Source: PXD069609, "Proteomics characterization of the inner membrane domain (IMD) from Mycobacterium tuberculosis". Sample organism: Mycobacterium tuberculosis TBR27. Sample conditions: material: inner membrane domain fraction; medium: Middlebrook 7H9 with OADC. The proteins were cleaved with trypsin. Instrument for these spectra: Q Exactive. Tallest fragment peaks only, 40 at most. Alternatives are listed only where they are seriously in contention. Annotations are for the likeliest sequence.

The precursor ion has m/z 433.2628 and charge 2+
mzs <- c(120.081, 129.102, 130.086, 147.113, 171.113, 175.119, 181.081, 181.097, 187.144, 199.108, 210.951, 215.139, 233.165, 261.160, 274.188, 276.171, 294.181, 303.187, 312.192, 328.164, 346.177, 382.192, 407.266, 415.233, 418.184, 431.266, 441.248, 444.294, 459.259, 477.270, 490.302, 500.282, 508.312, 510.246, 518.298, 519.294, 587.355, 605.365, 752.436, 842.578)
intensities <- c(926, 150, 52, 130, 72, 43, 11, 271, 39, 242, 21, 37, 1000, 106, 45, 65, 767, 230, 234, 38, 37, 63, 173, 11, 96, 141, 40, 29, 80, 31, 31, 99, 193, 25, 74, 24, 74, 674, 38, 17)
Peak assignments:
m/z 147.113: y(1)+ +K
m/z 294.181: y(2)+ +F
m/z 407.266: y(3)+ +I
m/z 508.312: y(4)+ +T
m/z 605.365: y(5)+ +P
m/z 303.187: y(5)++
m/z 752.436: y(6)+ +F
m/z 261.160: b(2)+ +LF
m/z 459.259: b(4)+ +PT
m/z 129.102: y(1)-H2O+
m/z 130.086: y(1)-NH3+
m/z 276.171: y(2)-H2O+
m/z 490.302: y(4)-H2O+
m/z 587.355: y(5)-H2O+
m/z 441.248: b(4)-H2O+
m/z 233.165: a(2)+
m/z 431.266: a(4)+
m/z 171.113: int PT-CO
m/z 181.097: int PT-H2O
m/z 187.144: int TI-CO
m/z 199.108: int PT
m/z 215.139: int TI
m/z 312.192: int PTI
m/z 328.164: int FPT-H2O
m/z 346.177: int FPT
m/z 120.081: imm(F)
Assignment: LFPTIFK - confident
Share of listed intensity explained: 91%
Bond coverage: 6 of 6
Organism: Mycobacterium tuberculosis
Measured neutral mass: 864.511 Da
Residues whose order the peaks leave open: none